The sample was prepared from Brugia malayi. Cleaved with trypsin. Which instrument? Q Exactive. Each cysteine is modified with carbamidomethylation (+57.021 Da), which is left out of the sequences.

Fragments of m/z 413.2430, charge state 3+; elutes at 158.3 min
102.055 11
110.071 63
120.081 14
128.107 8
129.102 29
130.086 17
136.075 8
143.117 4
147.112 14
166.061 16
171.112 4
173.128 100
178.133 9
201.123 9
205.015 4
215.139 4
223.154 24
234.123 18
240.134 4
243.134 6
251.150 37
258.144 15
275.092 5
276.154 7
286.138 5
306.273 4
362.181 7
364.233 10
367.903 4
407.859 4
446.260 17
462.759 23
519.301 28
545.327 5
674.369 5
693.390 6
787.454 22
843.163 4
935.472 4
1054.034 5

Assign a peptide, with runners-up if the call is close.
SLLHLEVGLEK
Reliability: confident

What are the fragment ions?
102.055 imm(E) | 110.071 imm(H) | 129.102 y1-H2O | 130.086 y1-NH3 | 143.117 internal GL-CO | 147.112 y1 | 171.112 internal GL | 173.128 a2 | 201.123 b2 | 215.139 internal LE-CO | 223.154 internal LH-CO | 243.134 internal LE | 251.150 internal LH | 258.144 y2-H2O | 276.154 y2 | 286.138 internal EVG | 364.233 internal LLH | 446.260 y4 | 462.759 y8(2+) | 519.301 y9(2+) | 545.327 y5 | 674.369 y6 | 693.390 b6 | 787.454 y7

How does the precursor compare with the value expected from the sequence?
theoretical_mz=413.2432; error=-0.5 ppm.

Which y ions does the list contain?
y1, y2, y4, y5, y6, y7, y8 and y9.